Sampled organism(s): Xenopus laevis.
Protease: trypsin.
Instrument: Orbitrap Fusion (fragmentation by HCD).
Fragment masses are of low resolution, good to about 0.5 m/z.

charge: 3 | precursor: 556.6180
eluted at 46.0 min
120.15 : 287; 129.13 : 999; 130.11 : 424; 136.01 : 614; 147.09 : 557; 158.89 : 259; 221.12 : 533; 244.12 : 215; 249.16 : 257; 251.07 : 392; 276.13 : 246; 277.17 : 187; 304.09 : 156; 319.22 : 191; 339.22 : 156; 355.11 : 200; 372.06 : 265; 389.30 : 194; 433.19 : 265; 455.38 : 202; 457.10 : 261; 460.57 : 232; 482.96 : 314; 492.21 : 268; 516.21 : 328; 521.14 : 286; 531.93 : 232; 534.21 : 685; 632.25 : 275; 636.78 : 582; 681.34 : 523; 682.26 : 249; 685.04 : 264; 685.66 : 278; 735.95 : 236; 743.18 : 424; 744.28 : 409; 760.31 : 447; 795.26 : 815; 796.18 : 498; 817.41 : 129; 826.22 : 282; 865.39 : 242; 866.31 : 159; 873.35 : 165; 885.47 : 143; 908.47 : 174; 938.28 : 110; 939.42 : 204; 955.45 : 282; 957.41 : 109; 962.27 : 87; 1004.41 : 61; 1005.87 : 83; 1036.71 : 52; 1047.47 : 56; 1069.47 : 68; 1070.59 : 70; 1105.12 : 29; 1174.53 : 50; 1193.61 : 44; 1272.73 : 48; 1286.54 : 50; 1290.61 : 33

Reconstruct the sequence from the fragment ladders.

For precursor m/z 556.6180 and charge 3+: neutral mass 1666.832 Da.

y ladder (C-terminus first), start = water + proton (19.018):
y1 147.09: +128.07 = K/Q
y2 276.13: +129.04 = E
y? 632.25: +356.12 = a gap of unknown composition
y? 760.31: +128.06 = K/Q
y? 873.35: +113.04 = L/I
Subtract the last y ion from the whole peptide (MH+): 794.49 = a gap of unknown composition

Take a proton (1.007) as the start and read the b series from the N-terminus:
b2 304.09: +303.08 = a gap, perhaps F + R, or M(+15.99) + R
b3 433.19: +129.10 = E
b4 534.21: +101.02 = T
b5 681.34: +147.13 = F
b6 795.26: +113.92 = N
b7 908.47: +113.21 = L/I

Sequence with mass gaps: (303.08 Da)ETFNL(K/Q)(356.12 Da)E(K/Q). L = Leu or Ile.

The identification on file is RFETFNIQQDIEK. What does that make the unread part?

Gap 303.08 -> RF (303.170)
Gap 356.12 -> QDI (356.170)
Its calculated mass is 1666.831 Da, and the precursor gives 1666.832.

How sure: 0.99
Peaks accounted for: {"imm(F)": 120.15, "a1+ or y1-H2O+": 129.13, "y1+": 147.09, "y2+": 276.13, "b2+": 304.09, "y3+ or b6-H2O++": 389.30, "b3+": 433.19, "b4-H2O+": 516.21, "b4+": 534.21, "y5+": 632.25, "b5+": 681.34, "b5+ M+1": 682.26, "y6+": 760.31, "b6+": 795.26, "b6+ M+1": 796.18, "y7+": 873.35, "b7+": 908.47}